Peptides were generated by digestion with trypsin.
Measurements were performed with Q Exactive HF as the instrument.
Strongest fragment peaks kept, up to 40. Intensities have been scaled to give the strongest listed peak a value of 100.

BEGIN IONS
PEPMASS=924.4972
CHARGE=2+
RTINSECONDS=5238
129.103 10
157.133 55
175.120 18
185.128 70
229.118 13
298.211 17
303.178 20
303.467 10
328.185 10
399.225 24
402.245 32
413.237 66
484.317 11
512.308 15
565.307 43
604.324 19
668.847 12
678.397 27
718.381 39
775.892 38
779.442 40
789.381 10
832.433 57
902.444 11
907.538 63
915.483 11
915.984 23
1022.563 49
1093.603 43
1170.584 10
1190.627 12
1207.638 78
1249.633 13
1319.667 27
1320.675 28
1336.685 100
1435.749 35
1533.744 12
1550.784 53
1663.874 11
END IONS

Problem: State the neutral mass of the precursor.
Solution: Neutral mass: 1846.980 Da; formula: (m/z − 1.00728) × 2.

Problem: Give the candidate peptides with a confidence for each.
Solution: {"ALIDVENADKTLYVQR": "confident, 99%"}

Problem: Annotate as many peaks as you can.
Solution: 175.120 -> y(1) +R, 303.178 -> y(2) +Q, 402.245 -> y(3) +V, 565.307 -> y(4) +Y, 678.397 -> y(5) +L, 779.442 -> y(6) +T, 907.538 -> y(7) +K, 1022.563 -> y(8) +D, 1093.603 -> y(9) +A, 1207.638 -> y(10) +N, 604.324 -> y(10)++, 1336.685 -> y(11) +E, 668.847 -> y(11)++, 1435.749 -> y(12) +V, 718.381 -> y(12)++, 1550.784 -> y(13) +D, 775.892 -> y(13)++, 1663.874 -> y(14) +I, 832.433 -> y(14)++, 185.128 -> b(2) +AL, 298.211 -> b(3) +I, 413.237 -> b(4) +D, 512.308 -> b(5) +V, 1170.584 -> b(11), 1190.627 -> y(10)-NH3, 1319.667 -> y(11)-NH3, 1533.744 -> y(13)-NH3, 157.133 -> a(2), 484.317 -> a(5), 915.483 -> precursor-H2O++, 915.984 -> precursor-NH3++, 229.118 -> internal ID, 328.185 -> internal IDV, 1320.675 -> y(11)-NH3 M+1

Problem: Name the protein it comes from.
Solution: FeS assembly protein SufD (BATR1942_14265, A0ABM5M137), residues 81 to 96.

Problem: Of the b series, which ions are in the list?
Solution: b2, b3, b4, b5 and b11.